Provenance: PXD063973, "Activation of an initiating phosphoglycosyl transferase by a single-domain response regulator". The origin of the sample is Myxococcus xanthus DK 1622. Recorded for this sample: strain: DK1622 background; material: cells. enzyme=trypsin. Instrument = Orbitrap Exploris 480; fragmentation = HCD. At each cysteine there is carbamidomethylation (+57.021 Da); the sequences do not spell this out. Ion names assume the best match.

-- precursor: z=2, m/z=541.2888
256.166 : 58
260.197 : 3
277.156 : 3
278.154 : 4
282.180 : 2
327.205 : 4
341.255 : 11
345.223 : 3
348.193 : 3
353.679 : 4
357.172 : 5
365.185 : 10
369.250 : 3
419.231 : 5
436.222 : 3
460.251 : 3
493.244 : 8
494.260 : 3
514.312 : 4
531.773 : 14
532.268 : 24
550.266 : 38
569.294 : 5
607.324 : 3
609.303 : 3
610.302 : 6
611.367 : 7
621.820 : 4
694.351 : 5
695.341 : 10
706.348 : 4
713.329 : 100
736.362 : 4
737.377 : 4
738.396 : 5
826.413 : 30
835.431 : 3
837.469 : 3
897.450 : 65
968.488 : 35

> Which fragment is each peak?
* 278.154 = y2
* 365.185 = y3
* 436.222 = y4
* 493.244 = y5
* 550.266 = y6
* 713.329 = y7
* 357.172 = y7++
* 826.413 = y8
* 897.450 = y9
* 968.488 = y10
* 256.166 = b3
* 369.250 = b4
* 341.255 = a4
* 277.156 = int(IY)
* 348.193 = int(AIY)
* 419.231 = int(AAIY)

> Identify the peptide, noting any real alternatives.
IAAIYGGASMK
Match confidence: 0.99

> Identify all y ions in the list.
y2, y3, y4, y5, y6, y7, y8, y9 and y10.

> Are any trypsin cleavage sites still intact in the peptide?
There are none.

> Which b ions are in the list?
b3 and b4.